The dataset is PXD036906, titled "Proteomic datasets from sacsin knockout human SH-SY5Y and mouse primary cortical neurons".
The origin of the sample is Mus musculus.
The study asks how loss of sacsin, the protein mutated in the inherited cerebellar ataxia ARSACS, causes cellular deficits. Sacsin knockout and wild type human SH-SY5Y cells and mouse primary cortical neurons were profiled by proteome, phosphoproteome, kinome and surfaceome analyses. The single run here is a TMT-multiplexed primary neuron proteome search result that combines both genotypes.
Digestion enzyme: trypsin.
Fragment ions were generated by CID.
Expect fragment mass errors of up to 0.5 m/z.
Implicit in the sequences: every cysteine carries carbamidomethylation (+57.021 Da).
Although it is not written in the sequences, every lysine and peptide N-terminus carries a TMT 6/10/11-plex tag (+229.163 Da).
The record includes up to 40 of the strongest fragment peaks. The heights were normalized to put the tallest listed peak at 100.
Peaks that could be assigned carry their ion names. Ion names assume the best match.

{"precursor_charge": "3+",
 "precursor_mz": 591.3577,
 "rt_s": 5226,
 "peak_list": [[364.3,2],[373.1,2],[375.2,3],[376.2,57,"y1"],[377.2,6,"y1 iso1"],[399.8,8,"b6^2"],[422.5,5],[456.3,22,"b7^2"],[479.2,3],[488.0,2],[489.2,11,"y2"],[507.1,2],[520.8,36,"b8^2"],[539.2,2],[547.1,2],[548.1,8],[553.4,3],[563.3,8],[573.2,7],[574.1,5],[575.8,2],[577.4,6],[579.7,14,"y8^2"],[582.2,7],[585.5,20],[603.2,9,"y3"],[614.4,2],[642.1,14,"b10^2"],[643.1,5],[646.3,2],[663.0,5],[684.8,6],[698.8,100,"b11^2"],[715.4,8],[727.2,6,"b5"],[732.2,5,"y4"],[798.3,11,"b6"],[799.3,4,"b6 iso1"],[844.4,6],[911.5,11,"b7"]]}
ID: EAALLALEENIK (confidence 99%)
Modifications: only the fixed ones; Mass error: +0.9 ppm; Bonds covered: 8 of 11; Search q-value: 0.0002; From protein: ATPase family gene 2 protein homolog A (Afg2a, Q3UMC0); Protein positions: 842-853; Organism: Mus musculus; Neutral mass: 1771.051 Da; Order not fixed by the main ion series: E1-L4